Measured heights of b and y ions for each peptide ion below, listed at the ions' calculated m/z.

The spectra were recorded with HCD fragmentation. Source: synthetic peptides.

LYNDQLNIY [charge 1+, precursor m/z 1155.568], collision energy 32
182.08 3 y1
277.15 75 b2
295.17 8 y2
391.20 51 b3
506.22 100 b4
634.28 72 b5
747.37 35 b6
861.41 19 b7
974.49 9 b8

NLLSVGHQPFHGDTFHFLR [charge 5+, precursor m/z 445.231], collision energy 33
175.12 75 y1
228.13 19 b2
286.67 47 y4++
288.20 43 y2
377.19 26 y9+++
410.73 21 y6++
435.27 100 y3
496.75 29 y8++
565.28 71 y9++
565.94 22 y14+++
572.33 73 y4
627.98 8 y16+++
638.81 19 y10++
687.34 43 y11++
719.40 27 y5
820.45 38 y6
935.47 8 y7
992.49 83 y8
1129.55 7 y9
1276.62 8 y10
1373.67 21 y11

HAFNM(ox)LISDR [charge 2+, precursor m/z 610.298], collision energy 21
175.12 19 y1
209.10 100 b2
356.17 11 b3
377.18 17 y3
470.21 5 b4
490.26 4 y4
541.77 7 y9++
603.35 3 y5
730.33 3 b6
750.38 5 y6
843.42 13 b7
864.42 22 y7
930.45 3 b8
1011.49 95 y8
1045.48 17 b9
1082.53 30 y9